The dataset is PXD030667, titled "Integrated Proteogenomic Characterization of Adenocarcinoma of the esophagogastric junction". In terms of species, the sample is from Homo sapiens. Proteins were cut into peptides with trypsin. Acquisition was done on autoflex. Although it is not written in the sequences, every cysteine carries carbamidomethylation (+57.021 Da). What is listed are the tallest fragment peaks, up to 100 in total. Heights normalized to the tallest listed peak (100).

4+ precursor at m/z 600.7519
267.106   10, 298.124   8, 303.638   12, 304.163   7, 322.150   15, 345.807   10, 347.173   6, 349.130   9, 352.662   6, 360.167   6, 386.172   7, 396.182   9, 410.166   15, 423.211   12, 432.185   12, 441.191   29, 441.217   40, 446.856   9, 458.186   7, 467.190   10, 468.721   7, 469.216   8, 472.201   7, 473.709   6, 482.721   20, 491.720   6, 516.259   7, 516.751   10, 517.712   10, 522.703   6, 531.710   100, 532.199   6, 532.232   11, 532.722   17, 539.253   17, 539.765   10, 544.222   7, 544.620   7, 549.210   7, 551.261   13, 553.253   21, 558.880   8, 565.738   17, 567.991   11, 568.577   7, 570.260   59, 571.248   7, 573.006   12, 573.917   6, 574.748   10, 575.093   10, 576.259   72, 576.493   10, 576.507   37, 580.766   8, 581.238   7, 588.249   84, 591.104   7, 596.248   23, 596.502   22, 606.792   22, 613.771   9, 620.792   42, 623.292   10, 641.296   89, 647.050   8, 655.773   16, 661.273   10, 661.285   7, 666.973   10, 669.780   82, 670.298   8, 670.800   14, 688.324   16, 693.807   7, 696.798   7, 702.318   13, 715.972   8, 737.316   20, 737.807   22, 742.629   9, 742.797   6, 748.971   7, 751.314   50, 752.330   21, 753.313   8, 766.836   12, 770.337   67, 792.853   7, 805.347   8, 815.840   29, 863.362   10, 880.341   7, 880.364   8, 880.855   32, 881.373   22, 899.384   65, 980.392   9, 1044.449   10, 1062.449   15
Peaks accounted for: 304.163 y2 +ER; 441.217 y3 +H; 570.260 y4 +E; 641.296 y5 +A; 770.337 y6 +E; 899.384 y7 +E; 1062.449 y8 +Y; 298.124 b4(2+); 410.166 b6(2+) +SH; 467.190 b7(2+) +N; 531.710 b8(2+) +E; 588.249 b9(2+) +L; 669.780 b10(2+) +Y; 446.856 b10(3+); 751.314 b11(2+) +Y; 815.840 b12(2+) +E; 544.222 b12(3+); 880.364 b13(2+) +E; 980.392 b15(2+) +AE; 742.629 b17(3+) +HE; 423.211 y3-18; 623.292 y5-18; 752.330 y6-18; 753.313 y6-17; 881.373 y7-18; 441.191 y7-18(2+); 1044.449 y8-18; 661.285 y10-17(2+); 458.186 b7-18(2+); 482.721 b8-98(2+); 522.703 b8-18(2+); 539.253 b9-98(2+); 620.792 b10-98(2+); 661.273 b10-17(2+); 702.318 b11-98(2+); 742.797 b11-17(2+); 766.836 b12-98(2+); 576.259 p-98(4+); 596.248 p-18(4+); 596.502 p-17(4+); 267.106 internal EH; 576.507 p-98(4+) isotope
Proposed peptide: RRDS[Phospho]SHNELYYEEAEHER, toss-up, 55%; alternatively RRDSS[Phospho]HNELYYEEAEHER, toss-up, 45%
Protein: Vang-like protein 1 (VANGL1, Q8TAA9)
Neutral mass: 2398.978 Da